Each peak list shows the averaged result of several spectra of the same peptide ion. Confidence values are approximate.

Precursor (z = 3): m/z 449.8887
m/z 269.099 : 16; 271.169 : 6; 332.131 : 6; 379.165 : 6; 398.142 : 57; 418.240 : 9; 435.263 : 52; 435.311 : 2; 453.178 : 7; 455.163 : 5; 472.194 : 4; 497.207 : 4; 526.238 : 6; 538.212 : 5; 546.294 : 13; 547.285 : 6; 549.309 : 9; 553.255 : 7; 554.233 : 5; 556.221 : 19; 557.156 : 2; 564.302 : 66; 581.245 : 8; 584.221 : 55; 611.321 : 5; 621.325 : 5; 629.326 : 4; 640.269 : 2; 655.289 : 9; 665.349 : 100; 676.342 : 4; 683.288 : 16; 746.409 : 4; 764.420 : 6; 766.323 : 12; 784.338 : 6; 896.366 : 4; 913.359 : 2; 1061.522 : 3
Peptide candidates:
* MHEWVTEFLR (0.99)
Modified residues: none; Bonds covered: 6 of 9; Order not fixed by the main ion series: M1-H2, F8-R10
Annotation:
m/z 269.099 : 16 (b2); 271.169 : 6 (y2-NH3); 332.131 : 6 (?); 379.165 : 6 (?); 398.142 : 57 (b3); 418.240 : 9 (y3-NH3); 435.263 : 52 (y3); 435.311 : 2 (?); 453.178 : 7 (internal-HEW); 455.163 : 5 (?); 472.194 : 4 (?); 497.207 : 4 (?); 526.238 : 6 (?); 538.212 : 5 (?); 546.294 : 13 (y4-H2O); 547.285 : 6 (y4-NH3); 549.309 : 9 (?); 553.255 : 7 (?); 554.233 : 5 (?); 556.221 : 19 (a4); 557.156 : 2 (?); 564.302 : 66 (y4); 581.245 : 8 (?); 584.221 : 55 (b4); 611.321 : 5 (?); 621.325 : 5 (?); 629.326 : 4 (?); 640.269 : 2 (?); 655.289 : 9 (a5); 665.349 : 100 (y5); 676.342 : 4 (?); 683.288 : 16 (b5); 746.409 : 4 (y6-H2O); 764.420 : 6 (y6); 766.323 : 12 (b6-H2O); 784.338 : 6 (b6); 896.366 : 4 (?); 913.359 : 2 (b7); 1061.522 : 3 (y8-H2O)

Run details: The sample under study is from Zea mays. Fragmentation mode: CID.